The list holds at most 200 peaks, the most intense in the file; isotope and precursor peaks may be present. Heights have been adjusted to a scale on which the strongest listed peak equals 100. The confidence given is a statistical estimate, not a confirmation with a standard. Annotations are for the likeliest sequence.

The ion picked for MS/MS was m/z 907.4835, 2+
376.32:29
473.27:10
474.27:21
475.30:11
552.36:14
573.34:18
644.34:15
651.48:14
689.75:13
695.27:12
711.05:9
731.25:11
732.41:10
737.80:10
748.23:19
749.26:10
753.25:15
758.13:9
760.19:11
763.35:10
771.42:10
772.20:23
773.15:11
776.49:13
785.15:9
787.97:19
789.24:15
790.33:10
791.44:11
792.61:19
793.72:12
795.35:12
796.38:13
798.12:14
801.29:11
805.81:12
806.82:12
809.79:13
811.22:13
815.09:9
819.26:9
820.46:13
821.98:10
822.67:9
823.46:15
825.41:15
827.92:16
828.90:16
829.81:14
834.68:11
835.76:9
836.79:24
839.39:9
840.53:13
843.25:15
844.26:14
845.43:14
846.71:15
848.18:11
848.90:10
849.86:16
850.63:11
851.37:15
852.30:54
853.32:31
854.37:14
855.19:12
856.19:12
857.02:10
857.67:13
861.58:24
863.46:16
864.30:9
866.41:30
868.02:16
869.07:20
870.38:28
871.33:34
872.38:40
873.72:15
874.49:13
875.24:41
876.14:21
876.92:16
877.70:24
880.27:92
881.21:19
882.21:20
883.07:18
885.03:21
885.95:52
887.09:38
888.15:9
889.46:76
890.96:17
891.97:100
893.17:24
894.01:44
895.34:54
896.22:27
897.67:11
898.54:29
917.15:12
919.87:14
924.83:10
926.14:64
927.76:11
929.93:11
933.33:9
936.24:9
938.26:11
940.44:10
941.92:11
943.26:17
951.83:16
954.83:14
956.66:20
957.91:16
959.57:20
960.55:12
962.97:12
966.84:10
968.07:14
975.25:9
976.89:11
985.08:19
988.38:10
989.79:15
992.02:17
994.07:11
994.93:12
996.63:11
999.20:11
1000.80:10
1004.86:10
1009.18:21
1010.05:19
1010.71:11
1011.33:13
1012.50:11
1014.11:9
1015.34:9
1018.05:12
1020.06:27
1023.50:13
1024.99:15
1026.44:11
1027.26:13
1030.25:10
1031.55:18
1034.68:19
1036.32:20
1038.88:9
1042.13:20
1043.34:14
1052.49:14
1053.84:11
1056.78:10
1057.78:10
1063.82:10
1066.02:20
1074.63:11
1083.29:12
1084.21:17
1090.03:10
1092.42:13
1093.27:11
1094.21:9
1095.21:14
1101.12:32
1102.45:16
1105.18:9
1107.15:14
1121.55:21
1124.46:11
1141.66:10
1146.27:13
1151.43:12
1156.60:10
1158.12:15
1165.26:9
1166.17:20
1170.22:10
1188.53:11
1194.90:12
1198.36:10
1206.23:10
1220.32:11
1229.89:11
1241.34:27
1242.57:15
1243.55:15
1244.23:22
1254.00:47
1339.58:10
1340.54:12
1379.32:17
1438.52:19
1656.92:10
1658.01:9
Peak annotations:
376.32,y1
898.54,precursor-18(2+)
474.27,b2
573.34,b3
644.34,b4
1339.58,b9
Candidates, best first:
- (tmt)-DEVAQMYC(cam)LVK(tmt) [fairly confident]
Molecular formula: C74[13C]8H134N16[15N]2O23S2
Calculated mass: 1812.9520 Da
Precursor error: +0.3 ppm
Share of listed intensity explained: 4%
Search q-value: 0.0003
Protein: Phosphatidylinositol 4,5-bisphosphate 3-kinase catalytic subunit alpha isoform (PIK3CA, P42336)
Residues: 578-588
Species: Homo sapiens
Order not shown by the fragments: D1-E2, Q5-L9

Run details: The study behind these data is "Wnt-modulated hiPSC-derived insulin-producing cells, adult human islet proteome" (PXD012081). Species sampled: Homo sapiens. Experimental condition: run type: fraction series; material: hiPSC-derived pancreatic endocrine cells and adult pancreatic islets (mixed in TMT pool); extract: basic pH reversed-phase peptide fraction. The protein sample was treated with trypsin for digestion. Spectra were acquired by CID fragmentation; the instrument was Orbitrap Fusion. Fragment tolerance: 0.5 m/z.